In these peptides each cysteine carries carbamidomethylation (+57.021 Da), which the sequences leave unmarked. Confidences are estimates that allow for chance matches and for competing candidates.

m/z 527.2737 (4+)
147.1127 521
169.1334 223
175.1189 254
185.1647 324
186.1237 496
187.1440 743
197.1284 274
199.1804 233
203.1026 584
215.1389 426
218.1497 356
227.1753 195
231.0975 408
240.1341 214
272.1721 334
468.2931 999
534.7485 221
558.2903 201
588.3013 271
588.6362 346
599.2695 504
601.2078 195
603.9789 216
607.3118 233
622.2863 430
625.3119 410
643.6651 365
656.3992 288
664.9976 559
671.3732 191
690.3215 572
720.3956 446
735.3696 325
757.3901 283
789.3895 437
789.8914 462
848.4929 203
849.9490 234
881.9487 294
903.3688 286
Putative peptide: ITEGKGEEGDIEKLEM(ox)LAK, probability 0.99
Modified residues: oxidation on M16 | Mass error: +4.5 ppm | Matched intensity: 44% | Bonds covered: 9 of 18 | Protein match: NADH dehydrogenase (Quinone) (Cthe_0341, A3DCA0) | Location: 474-492 | Species: Acetivibrio thermocellus | Measured neutral mass: 2105.066 Da
Labelled peaks: [(187.1440, "a2"), (664.9976, "y18 3+"), (147.1127, "y1"), (789.8914, "y14 2+ isotope"), (720.3956, "y6"), (789.3895, "y14 2+"), (215.1389, "b2"), (218.1497, "y2"), (588.6362, "y16 3+ isotope"), (881.9487, "y16 2+"), (656.3992, "y6-CH4SO"), (757.3901, "y14-CH4SO 2+"), (197.1284, "b2-H2O"), (588.3013, "y16 3+"), (849.9490, "y16-CH4SO 2+"), (607.3118, "y5"), (848.4929, "y7")]

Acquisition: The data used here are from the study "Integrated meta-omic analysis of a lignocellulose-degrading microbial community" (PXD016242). Sample conditions: organism: SEM1b microbial consortium (Ruminiclostridium thermocellum, Coprothermobacter proteolyticus, Methanothermobacter thermautotrophicus and others); material: cells from culture; medium: spruce cellulose medium; time: 23 h. The digest was prepared with trypsin. How were the spectra acquired? On Q Exactive, using HCD.